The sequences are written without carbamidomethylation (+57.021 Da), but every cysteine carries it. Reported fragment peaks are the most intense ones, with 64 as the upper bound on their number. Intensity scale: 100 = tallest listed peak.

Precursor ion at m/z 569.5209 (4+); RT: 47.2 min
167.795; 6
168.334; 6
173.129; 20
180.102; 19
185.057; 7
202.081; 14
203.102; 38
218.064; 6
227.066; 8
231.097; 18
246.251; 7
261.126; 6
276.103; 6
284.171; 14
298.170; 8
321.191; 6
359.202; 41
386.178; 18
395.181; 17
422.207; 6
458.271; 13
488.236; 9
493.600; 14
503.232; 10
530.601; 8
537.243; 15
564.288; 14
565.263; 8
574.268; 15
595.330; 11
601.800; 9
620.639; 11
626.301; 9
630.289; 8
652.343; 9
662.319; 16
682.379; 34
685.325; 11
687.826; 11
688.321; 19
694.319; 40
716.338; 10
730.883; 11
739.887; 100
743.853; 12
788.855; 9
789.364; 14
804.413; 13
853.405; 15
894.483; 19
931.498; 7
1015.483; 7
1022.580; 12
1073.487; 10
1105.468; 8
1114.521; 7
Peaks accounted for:
694.32  y12^2+
688.32  b6
574.27  b5
853.41  y7
537.24  y9^2+
284.17  y2
789.36  b7
743.85  y13^2+
685.33  y12-H2O^2+
503.23  b4
1073.49  y9
716.34  y6
652.34  y6-CH4SO
565.26  parent-NH3^4+
261.13  b2
Leading candidate: LM(+15.99)QNANTVSNIGYHGIM(+15.99)DHK 0.99
PTMs: oxidation on M2 and oxidation on M17
Formula: C95H151N29O32S2
Mass error: +1.0 ppm
Share of listed intensity explained: 25%
Backbone bonds with an ion: 10 of 19
Organism: Ramazzottius varieornatus
Observed mass: 2274.054 Da
Order taken from the database: L1-M2, Q3-N4, S9-I11, G12-Y13, G15-D18, H19-K20

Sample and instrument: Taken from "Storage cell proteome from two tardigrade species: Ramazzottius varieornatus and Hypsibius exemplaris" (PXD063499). The study covers Ramazzottius varieornatus and Hypsibius exemplaris. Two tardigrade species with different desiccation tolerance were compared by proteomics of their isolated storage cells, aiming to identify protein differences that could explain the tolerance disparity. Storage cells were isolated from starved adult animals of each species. The sample: material: storage cells; treatment: starved 48 h. Digestion: trypsin. The fragmentation method was HCD, and the measurements were made on Orbitrap Exploris 480.